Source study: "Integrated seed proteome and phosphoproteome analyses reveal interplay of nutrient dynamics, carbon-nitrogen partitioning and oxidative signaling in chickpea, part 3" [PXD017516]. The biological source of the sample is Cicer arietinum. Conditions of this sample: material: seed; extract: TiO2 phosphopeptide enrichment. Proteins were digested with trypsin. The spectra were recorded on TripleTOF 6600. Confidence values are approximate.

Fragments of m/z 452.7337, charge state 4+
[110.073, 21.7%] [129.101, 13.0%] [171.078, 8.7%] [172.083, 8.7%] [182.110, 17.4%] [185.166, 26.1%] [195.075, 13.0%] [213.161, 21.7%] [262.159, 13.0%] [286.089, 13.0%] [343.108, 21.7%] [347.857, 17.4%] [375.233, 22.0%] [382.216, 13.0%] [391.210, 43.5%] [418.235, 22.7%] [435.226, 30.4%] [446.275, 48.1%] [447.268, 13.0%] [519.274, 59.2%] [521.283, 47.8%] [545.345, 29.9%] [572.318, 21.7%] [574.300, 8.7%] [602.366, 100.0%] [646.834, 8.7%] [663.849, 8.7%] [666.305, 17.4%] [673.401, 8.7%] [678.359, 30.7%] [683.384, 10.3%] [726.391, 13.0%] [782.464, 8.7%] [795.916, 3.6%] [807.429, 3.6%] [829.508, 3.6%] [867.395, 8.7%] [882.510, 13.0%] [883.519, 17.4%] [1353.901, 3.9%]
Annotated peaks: 418.235 is y4, 882.510 is y8, 807.429 is y14^2, 391.210 is b4, 519.274 is b5, 666.305 is b6, 110.073 is immonium H
Hits:
1. HGPVQM[Oxidation]PYTLLHPSSK (highly likely)
Modifications: oxidation on M6; Formula: C81H126N22O23S; Share of listed intensity explained: 22%; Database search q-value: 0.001; Protein match: Lipoxygenase (LOC101491283, A0A1S2XBN2)